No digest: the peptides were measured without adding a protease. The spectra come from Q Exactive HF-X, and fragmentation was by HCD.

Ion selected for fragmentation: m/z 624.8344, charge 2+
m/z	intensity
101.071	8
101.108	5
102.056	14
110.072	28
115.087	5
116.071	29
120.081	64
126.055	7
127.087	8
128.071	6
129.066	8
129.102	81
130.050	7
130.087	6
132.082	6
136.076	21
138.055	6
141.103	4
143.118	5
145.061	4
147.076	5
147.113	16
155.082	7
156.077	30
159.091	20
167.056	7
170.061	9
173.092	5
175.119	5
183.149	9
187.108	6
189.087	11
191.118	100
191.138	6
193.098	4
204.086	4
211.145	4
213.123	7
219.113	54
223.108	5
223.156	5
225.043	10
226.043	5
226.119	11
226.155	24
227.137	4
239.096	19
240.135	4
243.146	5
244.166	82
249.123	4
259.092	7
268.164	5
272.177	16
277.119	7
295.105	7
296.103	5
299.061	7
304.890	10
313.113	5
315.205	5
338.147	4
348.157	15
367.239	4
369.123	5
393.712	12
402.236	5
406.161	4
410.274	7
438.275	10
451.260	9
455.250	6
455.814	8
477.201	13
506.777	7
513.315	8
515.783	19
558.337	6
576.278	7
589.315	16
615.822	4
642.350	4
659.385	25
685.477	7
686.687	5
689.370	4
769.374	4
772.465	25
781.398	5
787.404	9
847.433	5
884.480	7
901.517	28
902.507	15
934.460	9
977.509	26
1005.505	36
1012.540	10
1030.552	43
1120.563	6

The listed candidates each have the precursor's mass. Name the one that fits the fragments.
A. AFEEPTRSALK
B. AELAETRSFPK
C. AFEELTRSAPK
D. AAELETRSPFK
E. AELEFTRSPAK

Best fit: C

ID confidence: 0.99
Peaks accounted for:
* 147.113 = y1
* 244.166 = y2
* 315.205 = y3
* 402.236 = y4
* 558.337 = y5
* 659.385 = y6
* 772.465 = y7
* 901.517 = y8
* 451.260 = y8²⁺
* 1030.552 = y9
* 515.783 = y9²⁺
* 589.315 = y10²⁺
* 219.113 = b2
* 348.157 = b3
* 477.201 = b4
* 847.433 = b7
* 934.460 = b8
* 1005.505 = b9
* 129.102 = y1-H2O
* 130.087 = y1-NH3
* 226.155 = y2-H2O
* 227.137 = y2-NH3
* 884.480 = y8-NH3
* 1012.540 = y9-H2O
* 506.777 = y9-H2O²⁺
* 191.118 = a2
* 977.509 = a9
* 615.822 = p-H2O²⁺
* 249.123 = int FE-CO
* 259.092 = int EE
* 277.119 = int FE
* 406.161 = int FEE
* 101.108 = imm. K
* 102.056 = imm. E
* 120.081 = imm. F